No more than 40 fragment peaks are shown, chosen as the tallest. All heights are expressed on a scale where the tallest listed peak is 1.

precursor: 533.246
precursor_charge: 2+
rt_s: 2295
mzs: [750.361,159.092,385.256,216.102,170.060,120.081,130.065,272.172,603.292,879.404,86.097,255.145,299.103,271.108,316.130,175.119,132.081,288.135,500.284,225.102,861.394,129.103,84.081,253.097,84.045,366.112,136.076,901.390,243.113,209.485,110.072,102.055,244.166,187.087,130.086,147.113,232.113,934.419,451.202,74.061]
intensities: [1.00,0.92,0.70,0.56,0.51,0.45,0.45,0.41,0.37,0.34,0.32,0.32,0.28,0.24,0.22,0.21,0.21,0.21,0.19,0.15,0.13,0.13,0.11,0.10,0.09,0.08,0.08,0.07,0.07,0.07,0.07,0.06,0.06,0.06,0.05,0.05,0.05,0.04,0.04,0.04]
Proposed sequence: WEFCDIPR (confidence 0.99)
Calculated monoisotopic mass: 1064.4750 Da; Backbone bonds with an ion: 7 of 7; Protein: Plasminogen (PLG, A0A452U5Q3); Protein positions: 254-261
Peak assignments: 175.119 [y1] | 272.172 [y2] | 385.256 [y3] | 500.284 [y4] | 603.292 [y5] | 750.361 [y6] | 879.404 [y7] | 316.130 [b2] | 255.145 [y2-NH3] | 861.394 [y7-H2O] | 288.135 [a2] | 366.112 [internal FCD] | 84.045 [E-H2O immonium] | 86.097 [L/I immonium] | 102.055 [E immonium] | 120.081 [F immonium] | 159.092 [W immonium]

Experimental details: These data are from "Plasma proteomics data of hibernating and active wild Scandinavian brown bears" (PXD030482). Species sampled: Ursus arctos arctos. Experimental condition: material: blood plasma (EDTA); extract: 50K MWCO filter permeate. Proteins were cut into peptides with trypsin. Instrument = Q Exactive HF; fragmentation = HCD.